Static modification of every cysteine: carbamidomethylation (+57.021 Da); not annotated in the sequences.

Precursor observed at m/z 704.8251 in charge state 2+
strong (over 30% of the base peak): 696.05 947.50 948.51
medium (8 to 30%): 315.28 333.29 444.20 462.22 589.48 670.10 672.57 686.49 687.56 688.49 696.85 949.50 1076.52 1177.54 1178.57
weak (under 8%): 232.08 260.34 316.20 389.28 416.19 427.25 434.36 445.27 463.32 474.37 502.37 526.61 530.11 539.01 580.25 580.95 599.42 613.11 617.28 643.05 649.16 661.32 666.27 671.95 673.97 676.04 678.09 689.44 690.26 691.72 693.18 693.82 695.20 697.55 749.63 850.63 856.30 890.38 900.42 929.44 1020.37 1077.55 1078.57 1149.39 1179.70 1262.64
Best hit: CATEPTCSLELK
ID confidence: 99%
Could also be: none
Modifications: only the fixed ones
Elemental formula: C57H97N15O22S2
Error: -1.2 ppm
Intensity explained: 64%
Bond coverage: 7 of 11
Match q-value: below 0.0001
Measured neutral mass: 1407.636 Da
Explained peaks: 232.08 = b2, 260.34 = y2, 333.29 = b3, 389.28 = y3, 444.20 = b4-H2O, 445.27 = b4-H2O M+1, 462.22 = b4, 463.32 = b4 M+1, 474.37 = y8++, 502.37 = y4, 589.48 = y5 or y10++, 696.05 = parent-H2O++, 929.44 = y8-H2O, 947.50 = y8, 948.51 = y8 M+1, 1020.37 = b9, 1076.52 = y9, 1077.55 = y9 M+1, 1149.39 = b10, 1177.54 = y10, 1178.57 = y10 M+1, 1262.64 = b11

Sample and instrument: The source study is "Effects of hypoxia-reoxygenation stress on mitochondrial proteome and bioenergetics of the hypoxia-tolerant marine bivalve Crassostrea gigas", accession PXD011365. Taxonomy: Magallana gigas. Sample details: material: gill mitochondria; extract: phosphoprotein-enriched mitochondrial proteins. Proteins were digested with trypsin. The fragment scans are low resolution (about ±0.5 m/z).